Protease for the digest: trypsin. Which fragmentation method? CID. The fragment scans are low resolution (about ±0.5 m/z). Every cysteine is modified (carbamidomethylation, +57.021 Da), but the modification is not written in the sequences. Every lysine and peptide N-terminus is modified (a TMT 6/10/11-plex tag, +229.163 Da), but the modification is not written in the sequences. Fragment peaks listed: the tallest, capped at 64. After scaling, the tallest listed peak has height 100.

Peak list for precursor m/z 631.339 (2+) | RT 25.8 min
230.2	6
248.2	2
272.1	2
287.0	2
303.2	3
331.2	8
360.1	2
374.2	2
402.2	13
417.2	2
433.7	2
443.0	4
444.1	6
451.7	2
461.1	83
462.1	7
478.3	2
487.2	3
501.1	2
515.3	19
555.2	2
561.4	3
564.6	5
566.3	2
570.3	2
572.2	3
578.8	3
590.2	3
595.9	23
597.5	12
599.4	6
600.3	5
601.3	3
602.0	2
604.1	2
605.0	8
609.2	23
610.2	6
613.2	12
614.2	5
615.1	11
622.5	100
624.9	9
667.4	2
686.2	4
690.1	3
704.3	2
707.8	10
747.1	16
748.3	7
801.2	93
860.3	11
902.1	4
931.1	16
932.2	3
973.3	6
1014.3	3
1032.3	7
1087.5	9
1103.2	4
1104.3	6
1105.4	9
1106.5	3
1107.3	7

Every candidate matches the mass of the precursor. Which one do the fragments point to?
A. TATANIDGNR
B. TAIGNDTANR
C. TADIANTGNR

Answer B: TAIGNDTANR.

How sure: very high, 99%
Assignments: 272.1 [y2-NH3], 303.2 [a1], 331.2 [b1], 360.1 [y3], 374.2 [a2], 402.2 [b2], 444.1 [y4-NH3], 461.1 [y4], 462.1 [y4 isotope], 487.2 [a3], 515.3 [b3], 572.2 [b4], 622.5 [p-H2O++], 686.2 [b5], 747.1 [y7], 801.2 [b6], 860.3 [y8], 1087.5 [b9]